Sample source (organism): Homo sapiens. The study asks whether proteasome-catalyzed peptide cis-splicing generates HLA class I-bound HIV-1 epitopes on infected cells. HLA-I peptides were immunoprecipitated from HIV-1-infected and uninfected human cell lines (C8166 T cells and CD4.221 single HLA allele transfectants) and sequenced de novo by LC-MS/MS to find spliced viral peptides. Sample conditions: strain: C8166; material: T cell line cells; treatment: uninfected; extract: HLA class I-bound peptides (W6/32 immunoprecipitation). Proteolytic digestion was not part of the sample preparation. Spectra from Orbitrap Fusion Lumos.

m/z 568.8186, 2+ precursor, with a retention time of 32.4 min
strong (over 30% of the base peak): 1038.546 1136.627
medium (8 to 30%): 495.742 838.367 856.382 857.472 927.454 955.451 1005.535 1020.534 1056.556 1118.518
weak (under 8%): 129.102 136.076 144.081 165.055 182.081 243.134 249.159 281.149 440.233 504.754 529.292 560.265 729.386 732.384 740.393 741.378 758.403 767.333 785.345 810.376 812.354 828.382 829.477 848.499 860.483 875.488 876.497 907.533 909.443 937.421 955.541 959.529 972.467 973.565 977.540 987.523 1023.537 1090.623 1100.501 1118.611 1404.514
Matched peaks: Imm-Y 136.076, y2-H2O 243.134, a2 249.159, y6 732.384, a7 848.499, y7 860.483, b7 876.497, y8 973.565, a8 977.540, b8-H2O 987.523, b8 1005.535, p 1136.627
Top candidate: YLKRESVEL
Assignment confidence: very likely, 90%
Other possibilities: nothing close
Modifications: none
Molecular formula: C51H85N13O16
Calculated mass: 1135.6237 Da
Bonds covered: 5 of 8
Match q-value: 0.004
From protein: 17S U2 SnRNP complex component HTATSF1 (HTATSF1, O43719)
Taxon: Homo sapiens
Precursor neutral mass: 1135.623 Da